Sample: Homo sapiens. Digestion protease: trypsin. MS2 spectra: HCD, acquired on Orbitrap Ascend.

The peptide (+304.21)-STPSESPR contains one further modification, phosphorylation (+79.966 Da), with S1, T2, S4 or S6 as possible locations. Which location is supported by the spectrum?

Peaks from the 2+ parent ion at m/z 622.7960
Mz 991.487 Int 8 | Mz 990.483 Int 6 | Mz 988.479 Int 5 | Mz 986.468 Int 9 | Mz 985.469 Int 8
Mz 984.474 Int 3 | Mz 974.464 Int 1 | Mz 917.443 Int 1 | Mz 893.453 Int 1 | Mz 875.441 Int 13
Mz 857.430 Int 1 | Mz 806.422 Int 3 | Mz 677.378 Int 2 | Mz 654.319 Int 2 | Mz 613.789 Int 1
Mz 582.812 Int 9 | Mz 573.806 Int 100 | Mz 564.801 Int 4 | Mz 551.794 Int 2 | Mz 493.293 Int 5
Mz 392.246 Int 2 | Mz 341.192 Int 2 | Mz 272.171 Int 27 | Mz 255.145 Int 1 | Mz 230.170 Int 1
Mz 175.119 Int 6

The observation of b4 at 677.378 and b5 at 806.422 is consistent with S6 and inconsistent with S4. Compatible with b2 at 493.293, b4 at 677.378 and b5 at 806.422: S6. Not compatible: T2. b2 at 493.293, b4 at 677.378 and b5 at 806.422 will fit S6 but will not fit S1. (+304.21)-STPSES(+79.97)PR, modified at S6.

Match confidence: 99%
Annotated peaks: y1 175.119, y2-NH3 255.145, y2 272.171, y3-H3PO4 341.192, b1 392.246, b2 493.293, p-H3PO4^2 573.806, p-H2O^2 613.789, y6-H3PO4 654.319, b4 677.378, b5 806.422, b6-H3PO4 875.441